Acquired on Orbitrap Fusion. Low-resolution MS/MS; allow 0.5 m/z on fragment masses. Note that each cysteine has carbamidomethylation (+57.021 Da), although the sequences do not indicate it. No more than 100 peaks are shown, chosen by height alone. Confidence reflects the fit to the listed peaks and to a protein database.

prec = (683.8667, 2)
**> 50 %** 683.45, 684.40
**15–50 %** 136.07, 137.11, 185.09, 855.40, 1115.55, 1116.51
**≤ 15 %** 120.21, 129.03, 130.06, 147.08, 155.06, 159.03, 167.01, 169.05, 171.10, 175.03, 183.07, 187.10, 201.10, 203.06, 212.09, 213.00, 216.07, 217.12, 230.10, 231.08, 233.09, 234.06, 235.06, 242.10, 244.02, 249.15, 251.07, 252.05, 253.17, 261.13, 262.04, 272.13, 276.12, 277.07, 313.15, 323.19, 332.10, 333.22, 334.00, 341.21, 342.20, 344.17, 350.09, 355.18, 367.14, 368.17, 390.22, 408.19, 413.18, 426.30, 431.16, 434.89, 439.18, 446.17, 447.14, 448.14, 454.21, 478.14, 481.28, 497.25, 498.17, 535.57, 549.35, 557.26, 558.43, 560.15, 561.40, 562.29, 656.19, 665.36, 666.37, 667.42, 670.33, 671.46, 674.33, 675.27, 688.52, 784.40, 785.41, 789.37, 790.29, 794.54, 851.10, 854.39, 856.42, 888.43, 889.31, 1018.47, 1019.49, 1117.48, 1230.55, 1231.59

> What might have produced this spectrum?
K[+8.0142]DPYANLMLQR[+10.0083] [99%]

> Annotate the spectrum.
185.09 -> y1, 313.15 -> y2, 426.30 -> y3, 557.26 -> y4, 670.33 -> y5, 784.40 -> y6, 855.40 -> y7, 1018.47 -> y8, 1115.55 -> y9, 558.43 -> y9++, 1230.55 -> y10, 252.05 -> b2, 167.01 -> y1-H2O, 408.19 -> y3-H2O, 332.10 -> b3-NH3, 136.07 -> immonium Y, 671.46 -> y5 iso1, 785.41 -> y6 iso1, 856.42 -> y7 iso1, 1019.49 -> y8 iso1, 1116.51 -> y9 iso1, 1231.59 -> y10 iso1

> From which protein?
Protein PAT1 homolog 1 (PATL1, Q86TB9), residues 398 to 408.